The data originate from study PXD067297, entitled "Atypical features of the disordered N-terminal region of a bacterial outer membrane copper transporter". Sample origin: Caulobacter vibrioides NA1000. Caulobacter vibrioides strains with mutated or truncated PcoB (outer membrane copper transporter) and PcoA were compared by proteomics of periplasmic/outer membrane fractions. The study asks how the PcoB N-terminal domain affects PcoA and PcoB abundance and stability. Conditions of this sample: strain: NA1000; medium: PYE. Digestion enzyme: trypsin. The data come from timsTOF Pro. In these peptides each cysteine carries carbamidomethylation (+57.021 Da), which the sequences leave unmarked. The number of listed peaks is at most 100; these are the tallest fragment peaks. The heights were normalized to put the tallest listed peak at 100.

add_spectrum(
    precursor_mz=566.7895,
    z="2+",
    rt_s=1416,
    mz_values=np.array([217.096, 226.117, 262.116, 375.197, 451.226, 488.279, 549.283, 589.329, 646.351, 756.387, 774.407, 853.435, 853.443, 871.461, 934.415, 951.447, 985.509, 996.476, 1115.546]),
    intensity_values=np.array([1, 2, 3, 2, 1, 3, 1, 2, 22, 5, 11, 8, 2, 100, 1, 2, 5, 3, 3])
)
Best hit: FNPQGTLAER, 0.99
Mods: none
Molecular formula: C49H77N15O16
Intensity explained: 88%
From protein: Succinyl-CoA:3-ketoacid-coenzyme A transferase subunit A (CCNA_00206, A0A0H3C5D7)
Location: 99-108
Protein's organism: Caulobacter vibrioides
Observed mass: 1131.564 Da
Peptide ends: one end was not made by the enzyme
Order not fixed by the main ion series: A8-R10
Peak assignments:
y3: 375.20
y4: 488.28
y5: 589.33
y6: 646.35
y7: 774.41
y8: 871.46
y9: 985.51
b2: 262.12
y7-H2O: 756.39
y8-H2O: 853.44
int PQ: 226.12